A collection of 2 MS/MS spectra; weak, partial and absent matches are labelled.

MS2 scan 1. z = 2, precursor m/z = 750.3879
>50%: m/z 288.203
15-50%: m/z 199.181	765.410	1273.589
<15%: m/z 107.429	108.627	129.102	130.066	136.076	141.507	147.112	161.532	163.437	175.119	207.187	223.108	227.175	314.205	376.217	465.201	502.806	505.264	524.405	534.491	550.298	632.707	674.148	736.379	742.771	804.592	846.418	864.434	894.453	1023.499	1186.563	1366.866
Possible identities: {"LISYEEFLEQTK": "confident, 99%"}
Molecular formula: C69H106N14O23; Monoisotopic mass: 1498.7555 Da
Peak assignments: y1-H2O 129.102, imm(Y) 136.076, y1 147.112, a2 199.181, b2 227.175, b3 314.205, y3 376.217, y4 505.264, y6 765.410, y7 894.453, y8 1023.499, y9 1186.563, y10 1273.589

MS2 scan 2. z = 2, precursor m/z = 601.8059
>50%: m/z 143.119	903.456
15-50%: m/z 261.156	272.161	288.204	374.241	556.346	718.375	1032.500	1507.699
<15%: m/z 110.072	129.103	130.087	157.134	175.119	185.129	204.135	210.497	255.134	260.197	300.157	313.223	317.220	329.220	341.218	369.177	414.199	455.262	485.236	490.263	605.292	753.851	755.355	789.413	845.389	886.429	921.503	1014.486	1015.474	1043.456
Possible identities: {"[Carbamidomethyl]-LENALDSDIR": "leaning, 80%", "something else": "doubtful, 20%"}
Peak assignments: a1 143.119, int. AL-CO 157.134, y1 175.119, int. AL 185.129, a2 272.161, y2 288.204, b2 300.157, b3 414.199, b4 485.236, y4 490.263, y5 605.292, y6 718.375, y7 789.413, y8-NH3 886.429, y8 903.456, y9-H2O 1014.486, y9-NH3 1015.474, y9 1032.500

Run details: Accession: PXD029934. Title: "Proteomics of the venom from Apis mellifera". The sample was prepared from Apis mellifera. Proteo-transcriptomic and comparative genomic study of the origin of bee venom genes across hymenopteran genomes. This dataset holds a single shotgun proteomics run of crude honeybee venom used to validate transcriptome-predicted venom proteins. Recorded for this sample: material: crude venom. Proteins were proteolysed with trypsin. Mass spectrometer used: Q Exactive HF-X.